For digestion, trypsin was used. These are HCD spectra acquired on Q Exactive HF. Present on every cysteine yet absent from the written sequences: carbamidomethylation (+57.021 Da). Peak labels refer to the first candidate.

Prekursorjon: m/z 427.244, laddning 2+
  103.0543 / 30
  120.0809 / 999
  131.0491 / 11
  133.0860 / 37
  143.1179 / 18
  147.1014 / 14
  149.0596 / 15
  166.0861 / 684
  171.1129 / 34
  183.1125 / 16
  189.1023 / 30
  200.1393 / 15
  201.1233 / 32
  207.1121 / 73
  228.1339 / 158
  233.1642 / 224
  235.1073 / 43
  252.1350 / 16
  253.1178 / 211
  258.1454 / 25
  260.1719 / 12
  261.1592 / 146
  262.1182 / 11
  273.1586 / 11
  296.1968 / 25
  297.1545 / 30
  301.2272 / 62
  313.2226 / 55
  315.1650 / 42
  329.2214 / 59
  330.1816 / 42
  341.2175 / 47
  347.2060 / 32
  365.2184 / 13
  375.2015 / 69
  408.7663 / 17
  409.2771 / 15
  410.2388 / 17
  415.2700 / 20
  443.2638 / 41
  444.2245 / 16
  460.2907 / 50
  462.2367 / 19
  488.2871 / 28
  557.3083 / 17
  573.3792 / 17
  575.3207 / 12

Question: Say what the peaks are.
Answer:
y1 166.09
y2 253.12
b2 261.16
b5 488.29
y2-18 235.11
y5-18 462.24
y6-18 575.32
a2 233.16
a5 460.29
IG-28 internal 143.12
IG internal 171.11
LS-18 internal 183.11
LS internal 201.12
IGG internal 228.13
GLS internal 258.15
GGLS internal 315.17
IGGL internal 341.22
FIGG internal 375.20
imm(F) 120.08

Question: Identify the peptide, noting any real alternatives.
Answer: {"LFIGGLSF": "good"}

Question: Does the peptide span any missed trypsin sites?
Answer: No, none.

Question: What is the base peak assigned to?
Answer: m/z 120.0809 is due to imm(F), that is, the immonium ion of phenylalanine.